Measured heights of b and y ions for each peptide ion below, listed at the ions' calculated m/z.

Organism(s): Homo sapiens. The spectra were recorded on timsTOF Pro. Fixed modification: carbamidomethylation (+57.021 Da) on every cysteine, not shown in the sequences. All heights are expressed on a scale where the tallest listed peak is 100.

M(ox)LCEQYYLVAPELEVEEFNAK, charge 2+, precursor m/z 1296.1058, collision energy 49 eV
1) 332.193: 45 <y3>
2) 421.157: 57 <b3>
3) 479.261: 11 <y4>
4) 550.200: 100 <b4>
5) 608.304: 49 <y5>
6) 678.259: 76 <b5>
7) 737.346: 51 <y6>
8) 836.415: 67 <y7>
9) 841.322: 53 <b6>
10) 965.457: 39 <y8>
11) 1004.385: 67 <b7>
12) 1078.542: 28 <y9>
13) 1117.469: 48 <b8>
14) 1207.584: 62 <y10>
15) 1216.538: 49 <b9>
16) 1287.575: 28 <b10>
17) 1304.637: 55 <y11>
18) 1375.674: 47 <y12>
19) 1474.742: 80 <y13>

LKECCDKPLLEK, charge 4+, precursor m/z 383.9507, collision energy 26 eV
1) 276.155: 23 <y2>
2) 300.192: 35 <y5^2+>
3) 371.229: 8 <b3>
4) 389.239: 82 <y3>
5) 502.324: 100 <y4>
6) 531.260: 57 <b4>
7) 572.778: 37 <b9^2+>
8) 599.376: 78 <y5>
9) 629.320: 22 <b10^2+>
10) 727.471: 35 <y6>
11) 806.317: 7 <b6>
12) 842.498: 33 <y7>
13) 1002.529: 27 <y8>
14) 1031.465: 32 <b8>

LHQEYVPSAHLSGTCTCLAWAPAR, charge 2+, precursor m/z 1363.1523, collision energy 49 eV
1) 251.150: 73 <b2>
2) 343.209: 100 <y3>
3) 379.209: 57 <b3>
4) 508.251: 54 <b4>
5) 671.315: 57 <b5>
6) 770.383: 61 <b6>
7) 1362.680: 60 <b12>
8) 1363.625: 46 <y12>
9) 1450.657: 52 <y13>
10) 1520.749: 51 <b14>